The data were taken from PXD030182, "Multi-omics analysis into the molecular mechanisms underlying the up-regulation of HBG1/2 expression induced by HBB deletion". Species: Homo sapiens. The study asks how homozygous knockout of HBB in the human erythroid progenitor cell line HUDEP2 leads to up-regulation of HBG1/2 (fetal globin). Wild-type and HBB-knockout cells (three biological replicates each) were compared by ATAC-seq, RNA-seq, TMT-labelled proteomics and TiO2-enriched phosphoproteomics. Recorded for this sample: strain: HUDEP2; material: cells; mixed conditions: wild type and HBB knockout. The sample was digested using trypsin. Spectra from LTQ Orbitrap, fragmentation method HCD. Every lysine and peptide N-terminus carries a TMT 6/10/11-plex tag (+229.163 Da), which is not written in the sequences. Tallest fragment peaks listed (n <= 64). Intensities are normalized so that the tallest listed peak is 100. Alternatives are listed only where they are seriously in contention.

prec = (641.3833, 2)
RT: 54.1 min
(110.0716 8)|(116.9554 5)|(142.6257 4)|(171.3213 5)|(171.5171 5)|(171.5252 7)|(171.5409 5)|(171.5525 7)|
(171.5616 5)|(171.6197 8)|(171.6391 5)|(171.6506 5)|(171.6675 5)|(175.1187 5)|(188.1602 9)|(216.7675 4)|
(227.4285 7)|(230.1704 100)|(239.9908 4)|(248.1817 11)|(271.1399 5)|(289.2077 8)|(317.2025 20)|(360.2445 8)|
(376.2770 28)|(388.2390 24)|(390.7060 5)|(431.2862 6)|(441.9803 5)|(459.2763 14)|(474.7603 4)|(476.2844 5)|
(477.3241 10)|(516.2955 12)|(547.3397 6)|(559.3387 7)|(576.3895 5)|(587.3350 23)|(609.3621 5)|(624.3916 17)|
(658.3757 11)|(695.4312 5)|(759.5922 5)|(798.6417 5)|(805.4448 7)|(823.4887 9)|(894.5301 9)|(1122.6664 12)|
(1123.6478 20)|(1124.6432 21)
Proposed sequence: SAAGAAFTK, 0.99
Modifications: only the fixed ones
Elemental formula: C52[13C]8H98N12[15N]2O16
Calculated mass: 1280.7494 Da
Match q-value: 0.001
Source protein: BPTF-associated chromatin complex component 1 (BACC1, Q8IXM2)
Protein positions: 13-21
Specificity: one end was not made by the enzyme
Order not fixed by the main ion series: none
What each peak is: tag ion at 230.1704; int. AAGA at 271.1399; a1 at 289.2077; b1 at 317.2025; a2 at 360.2445; y1 at 376.2770; b2 at 388.2390; a3 at 431.2862; b3 at 459.2763; y2 at 477.3241; b4 at 516.2955; a5 at 559.3387; b5 at 587.3350; y3 at 624.3916; b6 at 658.3757; y4 at 695.4312; b7 at 805.4448; y6 at 823.4887; y7 at 894.5301